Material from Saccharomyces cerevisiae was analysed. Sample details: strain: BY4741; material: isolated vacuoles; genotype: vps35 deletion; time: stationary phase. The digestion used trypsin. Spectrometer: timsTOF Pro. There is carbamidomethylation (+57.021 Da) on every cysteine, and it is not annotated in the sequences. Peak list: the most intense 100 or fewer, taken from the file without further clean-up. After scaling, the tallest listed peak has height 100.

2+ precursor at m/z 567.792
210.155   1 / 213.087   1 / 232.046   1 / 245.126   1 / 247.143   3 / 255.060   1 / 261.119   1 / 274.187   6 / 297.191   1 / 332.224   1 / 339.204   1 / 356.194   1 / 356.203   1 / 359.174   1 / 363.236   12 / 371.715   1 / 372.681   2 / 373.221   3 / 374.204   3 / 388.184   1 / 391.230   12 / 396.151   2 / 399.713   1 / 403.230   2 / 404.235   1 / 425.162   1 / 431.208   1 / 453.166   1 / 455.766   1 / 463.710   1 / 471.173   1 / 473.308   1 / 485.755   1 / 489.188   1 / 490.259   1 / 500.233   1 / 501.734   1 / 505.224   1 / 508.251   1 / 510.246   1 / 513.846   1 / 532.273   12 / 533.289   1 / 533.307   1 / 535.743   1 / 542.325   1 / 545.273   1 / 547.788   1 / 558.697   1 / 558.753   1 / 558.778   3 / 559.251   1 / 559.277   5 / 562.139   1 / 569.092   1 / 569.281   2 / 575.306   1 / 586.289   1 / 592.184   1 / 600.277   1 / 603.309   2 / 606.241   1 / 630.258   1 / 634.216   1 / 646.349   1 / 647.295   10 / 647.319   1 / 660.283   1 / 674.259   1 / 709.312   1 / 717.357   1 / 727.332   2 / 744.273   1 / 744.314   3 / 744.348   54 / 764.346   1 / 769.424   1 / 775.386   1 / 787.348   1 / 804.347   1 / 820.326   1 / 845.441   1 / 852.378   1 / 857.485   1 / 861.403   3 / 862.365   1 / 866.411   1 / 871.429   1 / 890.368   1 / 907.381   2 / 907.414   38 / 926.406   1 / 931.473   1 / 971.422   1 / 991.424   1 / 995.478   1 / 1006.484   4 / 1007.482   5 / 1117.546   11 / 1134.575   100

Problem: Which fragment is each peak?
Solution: 274.19 (y2 +VR); 403.23 (y3 +E); 532.27 (y4 +E); 647.30 (y5 +D); 744.35 (y6 +P); 372.68 (y6²⁺); 907.41 (y7 +Y); 1006.48 (y8 +V); 391.23 (b3 +KVY); 603.31 (b5 +PD); 861.40 (b7 +EE); 431.21 (b7²⁺); 727.33 (y6-NH3); 373.22 (b3-H2O); 374.20 (b3-NH3); 586.29 (b5-NH3); 363.24 (a3); 558.78 (parent-H2O²⁺); 559.28 (parent-NH3²⁺); 1134.58 (parent); 213.09 (int. PD); 471.17 (int. PDEE)

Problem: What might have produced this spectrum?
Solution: KVYPDEEVR
Confidence: 99%
Other candidates: none

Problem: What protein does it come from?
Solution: Bax inhibitor 1 (BXI1, P48558), residues 262 to 270.

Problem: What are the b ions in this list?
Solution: b3, b5 and b7.

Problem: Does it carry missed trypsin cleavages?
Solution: 1, on the C-terminal side of K1.